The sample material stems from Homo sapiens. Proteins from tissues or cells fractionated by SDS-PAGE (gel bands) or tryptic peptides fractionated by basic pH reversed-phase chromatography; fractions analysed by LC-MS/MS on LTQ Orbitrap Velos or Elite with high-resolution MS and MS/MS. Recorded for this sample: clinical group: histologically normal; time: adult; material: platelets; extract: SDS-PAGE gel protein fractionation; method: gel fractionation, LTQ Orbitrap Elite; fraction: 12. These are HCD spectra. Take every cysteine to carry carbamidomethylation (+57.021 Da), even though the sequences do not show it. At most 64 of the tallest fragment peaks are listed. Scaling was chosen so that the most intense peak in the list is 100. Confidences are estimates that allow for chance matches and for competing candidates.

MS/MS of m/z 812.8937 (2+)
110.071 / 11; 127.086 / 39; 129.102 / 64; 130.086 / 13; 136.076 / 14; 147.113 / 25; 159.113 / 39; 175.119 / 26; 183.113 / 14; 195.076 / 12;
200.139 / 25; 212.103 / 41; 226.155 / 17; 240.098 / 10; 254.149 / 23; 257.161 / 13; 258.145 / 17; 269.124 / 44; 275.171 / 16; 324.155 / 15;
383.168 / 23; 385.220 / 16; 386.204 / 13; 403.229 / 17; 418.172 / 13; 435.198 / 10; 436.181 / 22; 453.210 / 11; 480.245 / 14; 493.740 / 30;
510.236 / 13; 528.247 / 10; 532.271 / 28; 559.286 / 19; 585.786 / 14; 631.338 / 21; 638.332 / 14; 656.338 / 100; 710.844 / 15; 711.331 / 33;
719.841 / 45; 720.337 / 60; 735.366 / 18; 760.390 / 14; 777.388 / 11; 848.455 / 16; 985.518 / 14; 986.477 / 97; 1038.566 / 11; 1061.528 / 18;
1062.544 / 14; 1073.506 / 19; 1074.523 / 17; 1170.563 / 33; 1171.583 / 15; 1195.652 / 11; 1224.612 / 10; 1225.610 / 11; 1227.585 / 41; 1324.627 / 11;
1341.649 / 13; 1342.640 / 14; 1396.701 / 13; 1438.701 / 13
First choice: SVPNGPSPEEVEQQK
Probability correct: 99%
Elemental formula: C68H109N19O27
Calculated monoisotopic mass: 1623.7740 Da
Explained intensity: 52%
Bond coverage: 11 of 14
Protein: Vasodilator-stimulated phosphoprotein (VASP, P50552)
Measured neutral mass: 1623.773 Da
Order not fixed by the main ion series: S1-V2, P3-N4, P8-E9
Marked peaks: 986.48 = y8, 129.10 = y1-18, 720.34 = y13^2 iso1, 719.84 = y13^2, 269.12 = int. PNG, 1227.59 = y11, 159.11 = a2, 711.33 = y13-17^2, 1170.56 = y10, 493.74 = y8^2, 532.27 = y4, 147.11 = y1, 631.34 = y5, 1073.51 = y9, 258.15 = y2-17, 403.23 = y3, 275.17 = y2, 385.22 = y3-18, 710.84 = y13-18^2, 760.39 = y6, 585.79 = y10^2, 130.09 = y1-17, 257.16 = y2-18, 386.20 = y3-17, 1438.70 = y13, 453.21 = int. PNGPS, 528.25 = y9-18^2